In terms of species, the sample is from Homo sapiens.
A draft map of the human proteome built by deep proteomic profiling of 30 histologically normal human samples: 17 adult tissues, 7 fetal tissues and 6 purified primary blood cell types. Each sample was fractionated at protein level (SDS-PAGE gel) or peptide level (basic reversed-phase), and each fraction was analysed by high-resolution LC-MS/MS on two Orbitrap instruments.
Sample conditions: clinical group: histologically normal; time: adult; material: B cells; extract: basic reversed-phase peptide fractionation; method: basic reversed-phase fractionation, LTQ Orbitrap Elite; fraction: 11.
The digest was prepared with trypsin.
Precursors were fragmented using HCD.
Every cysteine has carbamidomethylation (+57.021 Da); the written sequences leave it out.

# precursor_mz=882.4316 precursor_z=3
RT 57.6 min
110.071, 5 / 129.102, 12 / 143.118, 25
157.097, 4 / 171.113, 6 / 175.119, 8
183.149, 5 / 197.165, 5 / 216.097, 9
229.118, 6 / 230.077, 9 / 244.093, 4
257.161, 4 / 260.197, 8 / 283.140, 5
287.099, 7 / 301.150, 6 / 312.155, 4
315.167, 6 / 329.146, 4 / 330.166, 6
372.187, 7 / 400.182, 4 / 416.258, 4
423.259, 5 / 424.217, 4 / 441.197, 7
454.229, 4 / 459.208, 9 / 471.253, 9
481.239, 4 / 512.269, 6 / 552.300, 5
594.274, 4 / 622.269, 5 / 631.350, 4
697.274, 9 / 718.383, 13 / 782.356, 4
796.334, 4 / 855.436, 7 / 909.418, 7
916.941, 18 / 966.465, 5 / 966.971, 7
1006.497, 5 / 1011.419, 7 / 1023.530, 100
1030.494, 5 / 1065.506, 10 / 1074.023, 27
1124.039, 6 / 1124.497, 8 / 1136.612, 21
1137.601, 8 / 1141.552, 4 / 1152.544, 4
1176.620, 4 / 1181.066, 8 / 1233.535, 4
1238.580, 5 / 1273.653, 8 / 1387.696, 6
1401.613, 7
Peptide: GLN[Deamidated]GGVSQVANEMNHLPAHSQSLQR
Confidence in the match: 98%
PTMs: deamidation on N3
Elemental formula: C109H177N37O38S
Theoretical neutral mass: 2644.2776 Da
Bond coverage: 15 of 24
Protein's organism: Homo sapiens
Observed mass: 2644.273 Da
Order taken from the database: G1-L2, N3-G5, A10-M13, P17-A18, Q21-S22, L23-Q24
Marked peaks: 1023.530 -> y_9, 1074.023 -> y_19²⁺, 143.118 -> a_2, 1136.612 -> y_10, 916.941 -> y_16²⁺, 718.383 -> y_6, 129.102 -> int. GV-CO, 1065.506 -> y_19-NH3²⁺, 230.077 -> int. N[Deamidated]GG, 216.097 -> int. SQ, 175.119 -> y_1, 1273.653 -> y_11, 855.436 -> y_7, 372.187 -> a_5, 966.971 -> y_17²⁺ isotope, 301.150 -> int. GGVS, 229.118 -> int. LN[Deamidated], 315.167 -> int. VSQ, 1387.696 -> y_12, 512.269 -> y_9²⁺, 171.113 -> b_2, 1006.497 -> y_9-NH3, 110.071 -> imm H, 1030.494 -> y_18²⁺, 966.465 -> y_17²⁺, 481.239 -> b_6-H2O, 244.093 -> int. NE, 416.258 -> y_3, 157.097 -> int. GV, 400.182 -> b_5, 631.350 -> y_5, 329.146 -> int. N[Deamidated]GGV